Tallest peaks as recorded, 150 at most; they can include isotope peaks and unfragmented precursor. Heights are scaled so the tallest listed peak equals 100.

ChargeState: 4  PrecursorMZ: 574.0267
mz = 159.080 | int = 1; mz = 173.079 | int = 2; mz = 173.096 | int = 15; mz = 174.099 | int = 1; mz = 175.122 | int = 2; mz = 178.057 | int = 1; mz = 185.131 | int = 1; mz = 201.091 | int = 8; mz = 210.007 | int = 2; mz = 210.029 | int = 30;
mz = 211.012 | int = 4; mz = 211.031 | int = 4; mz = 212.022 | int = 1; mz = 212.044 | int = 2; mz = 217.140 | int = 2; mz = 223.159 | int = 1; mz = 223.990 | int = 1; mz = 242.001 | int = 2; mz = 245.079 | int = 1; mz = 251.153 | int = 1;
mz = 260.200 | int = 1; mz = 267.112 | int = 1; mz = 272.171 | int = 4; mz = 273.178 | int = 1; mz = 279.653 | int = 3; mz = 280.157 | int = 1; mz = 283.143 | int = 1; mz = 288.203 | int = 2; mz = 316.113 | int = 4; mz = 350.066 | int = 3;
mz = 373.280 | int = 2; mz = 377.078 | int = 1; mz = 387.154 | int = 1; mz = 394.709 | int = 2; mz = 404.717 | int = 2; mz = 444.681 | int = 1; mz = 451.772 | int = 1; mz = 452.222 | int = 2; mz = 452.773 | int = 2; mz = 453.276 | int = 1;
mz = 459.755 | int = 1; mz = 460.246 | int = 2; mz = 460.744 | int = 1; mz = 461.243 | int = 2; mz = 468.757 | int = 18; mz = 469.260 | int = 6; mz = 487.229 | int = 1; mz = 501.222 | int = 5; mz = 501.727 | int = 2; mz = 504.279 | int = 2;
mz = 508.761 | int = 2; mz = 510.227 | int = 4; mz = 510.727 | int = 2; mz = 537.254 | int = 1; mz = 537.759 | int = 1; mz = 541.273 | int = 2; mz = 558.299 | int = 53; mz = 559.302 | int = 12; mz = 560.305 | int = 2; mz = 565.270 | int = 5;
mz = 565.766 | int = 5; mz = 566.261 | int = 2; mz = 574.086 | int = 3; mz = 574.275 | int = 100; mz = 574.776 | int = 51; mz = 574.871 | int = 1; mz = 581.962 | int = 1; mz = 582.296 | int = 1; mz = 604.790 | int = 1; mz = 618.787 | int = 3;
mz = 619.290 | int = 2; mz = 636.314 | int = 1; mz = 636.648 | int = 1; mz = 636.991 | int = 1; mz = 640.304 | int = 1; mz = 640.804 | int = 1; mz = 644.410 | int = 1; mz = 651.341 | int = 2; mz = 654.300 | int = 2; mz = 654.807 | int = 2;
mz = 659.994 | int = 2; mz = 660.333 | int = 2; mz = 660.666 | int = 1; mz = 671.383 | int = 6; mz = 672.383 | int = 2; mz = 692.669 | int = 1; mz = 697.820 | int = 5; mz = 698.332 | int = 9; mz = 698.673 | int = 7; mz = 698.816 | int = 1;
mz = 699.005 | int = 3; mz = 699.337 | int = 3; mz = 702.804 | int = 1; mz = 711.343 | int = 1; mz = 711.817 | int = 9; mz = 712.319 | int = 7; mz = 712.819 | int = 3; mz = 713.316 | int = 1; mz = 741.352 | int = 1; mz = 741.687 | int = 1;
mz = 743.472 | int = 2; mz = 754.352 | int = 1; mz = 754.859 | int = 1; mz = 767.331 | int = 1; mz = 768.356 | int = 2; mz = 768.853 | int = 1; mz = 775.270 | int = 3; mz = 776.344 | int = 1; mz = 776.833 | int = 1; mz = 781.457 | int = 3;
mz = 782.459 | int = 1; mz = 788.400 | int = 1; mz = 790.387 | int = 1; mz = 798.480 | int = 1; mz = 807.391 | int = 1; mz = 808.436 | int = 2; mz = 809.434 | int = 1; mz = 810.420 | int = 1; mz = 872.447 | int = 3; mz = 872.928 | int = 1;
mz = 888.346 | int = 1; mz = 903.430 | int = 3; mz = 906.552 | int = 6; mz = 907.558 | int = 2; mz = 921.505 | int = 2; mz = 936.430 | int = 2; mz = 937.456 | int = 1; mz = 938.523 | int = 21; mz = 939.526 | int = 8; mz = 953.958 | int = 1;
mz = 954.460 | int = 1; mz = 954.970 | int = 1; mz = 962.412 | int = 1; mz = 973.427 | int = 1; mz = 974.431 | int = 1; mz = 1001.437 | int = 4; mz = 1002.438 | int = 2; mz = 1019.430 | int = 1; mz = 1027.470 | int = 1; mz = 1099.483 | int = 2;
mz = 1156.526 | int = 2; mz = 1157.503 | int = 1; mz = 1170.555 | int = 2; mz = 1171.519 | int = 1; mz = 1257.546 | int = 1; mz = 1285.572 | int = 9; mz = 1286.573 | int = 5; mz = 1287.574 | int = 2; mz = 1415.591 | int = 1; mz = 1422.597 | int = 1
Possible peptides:
1. AEDAYTSRLGYEEHIPGQTR	confident
Chemical formula: C98H149N29O35 | Precursor error: +0.3 ppm | Matched intensity: 24% | Cleavages seen: 10 of 19 | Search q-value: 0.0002
Ions assigned: 175.12 y1 | 461.24 y4 | 558.30 y5 | 279.65 y5^2 | 671.38 y6 | 808.44 y7 | 404.72 y7^2 | 872.45 y15^2 | 581.96 y15^3 | 953.96 y16^2 | 636.31 y16^3 | 659.99 y17^3 | 698.33 y18^3 | 741.35 y19^3 | 201.09 b2 | 316.11 b3 | 387.15 b4 | 541.27 y5-NH3 | 460.25 y8-H2O^2 | 936.43 b17-H2O^2 | 280.16 y5^2 iso1 | 460.74 y8-H2O^2 iso1 | 559.30 y5 iso1 | 560.31 y5 iso2 | 582.30 y15^3 iso1 | 636.65 y16^3 iso1 | 660.33 y17^3 iso1 | 660.67 y17^3 iso2 | 672.38 y6 iso1 | 698.67 y18^3 iso1 | 699.01 y18^3 iso2 | 699.34 y18^3 iso3 | 741.69 y19^3 iso1 | 809.43 y7 iso1 | 954.46 y16^2 iso1 | 954.97 y16^2 iso2

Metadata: Organisms in this study: Homo sapiens and Mus musculus. The protease used was trypsin. The data come from Q Exactive.